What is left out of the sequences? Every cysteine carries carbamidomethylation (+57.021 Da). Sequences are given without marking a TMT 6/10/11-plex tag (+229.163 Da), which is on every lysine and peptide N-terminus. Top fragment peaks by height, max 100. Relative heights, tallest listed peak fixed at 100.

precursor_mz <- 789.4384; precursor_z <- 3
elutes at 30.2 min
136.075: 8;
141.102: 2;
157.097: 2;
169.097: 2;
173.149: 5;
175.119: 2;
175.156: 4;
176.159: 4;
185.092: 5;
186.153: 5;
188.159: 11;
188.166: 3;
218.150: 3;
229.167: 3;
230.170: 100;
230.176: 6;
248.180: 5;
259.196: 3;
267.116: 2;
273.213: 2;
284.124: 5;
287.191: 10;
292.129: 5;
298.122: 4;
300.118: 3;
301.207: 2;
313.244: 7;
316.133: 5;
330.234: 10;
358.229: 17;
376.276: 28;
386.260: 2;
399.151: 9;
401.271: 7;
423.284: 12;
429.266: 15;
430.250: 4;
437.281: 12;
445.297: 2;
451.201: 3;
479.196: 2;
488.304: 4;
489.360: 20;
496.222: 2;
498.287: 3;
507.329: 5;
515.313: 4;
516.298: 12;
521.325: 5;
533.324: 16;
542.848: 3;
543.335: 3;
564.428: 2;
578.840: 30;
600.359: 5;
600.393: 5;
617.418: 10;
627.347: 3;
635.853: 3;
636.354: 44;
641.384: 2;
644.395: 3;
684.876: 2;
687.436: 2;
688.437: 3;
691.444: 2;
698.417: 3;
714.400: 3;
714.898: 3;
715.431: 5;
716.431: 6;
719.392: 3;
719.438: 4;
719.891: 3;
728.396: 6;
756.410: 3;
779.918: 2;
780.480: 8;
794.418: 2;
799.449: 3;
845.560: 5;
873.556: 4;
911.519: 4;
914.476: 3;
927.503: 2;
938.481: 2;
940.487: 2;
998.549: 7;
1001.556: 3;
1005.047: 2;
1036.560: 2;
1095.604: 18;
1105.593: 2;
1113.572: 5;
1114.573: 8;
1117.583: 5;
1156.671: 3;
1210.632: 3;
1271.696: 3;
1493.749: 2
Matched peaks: y1 at 376.276 | y2 at 489.360 | y3 at 617.418 | y4 at 780.480 | y5 at 911.519 | y6 at 998.549 | y7 at 1095.604 | y8 at 1210.632 | y11 at 1493.749 | y14 2+ at 1005.047 | b1 at 287.191 | b2 at 358.229 | b3 at 429.266 | b4 at 516.298 | b5 at 873.556 | b5 2+ at 437.281 | b7 2+ at 521.325 | b8 at 1156.671 | b8 2+ at 578.840 | b9 at 1271.696 | b9 2+ at 636.354 | b10 2+ at 684.876 | b11 2+ at 728.396 | y3-NH3 at 600.393 | b4-H2O at 498.287 | b9-H2O 2+ at 627.347 | b11-H2O 2+ at 719.392 | a1 at 259.196 | a2 at 330.234 | a3 at 401.271 | a4 at 488.304 | a5 at 845.560 | internal-PA-CO at 141.102 | internal-PS-CO at 157.097 | internal-PA at 169.097 | internal-PS at 185.092 | internal-PAD at 284.124 | internal-YQ at 292.129 | internal-PSM-H2O at 298.122 | internal-DPS at 300.118 | internal-PSM at 316.133 | internal-PADD at 399.151 | internal-SK at 445.297 | internal-PSMY at 479.196 | internal-KPAD at 641.384 | imm. Y at 136.075 | intact tag at 230.170 | b11-H2O 2+ isotope at 719.891
Assignment: GAASKPADDPSMYQLK (secure, 99%)
Molecular formula: C96[13C]12H175N22[15N]3O31S; Error: +0.6 ppm; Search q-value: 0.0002

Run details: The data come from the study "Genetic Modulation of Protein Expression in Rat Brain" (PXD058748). Organism of origin: Rattus norvegicus. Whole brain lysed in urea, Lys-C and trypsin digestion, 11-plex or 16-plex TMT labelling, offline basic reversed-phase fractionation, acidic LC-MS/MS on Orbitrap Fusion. Conditions of this sample: material: whole brain. Proteolysis: trypsin. Fragmentation by HCD; spectra measured on Orbitrap Fusion.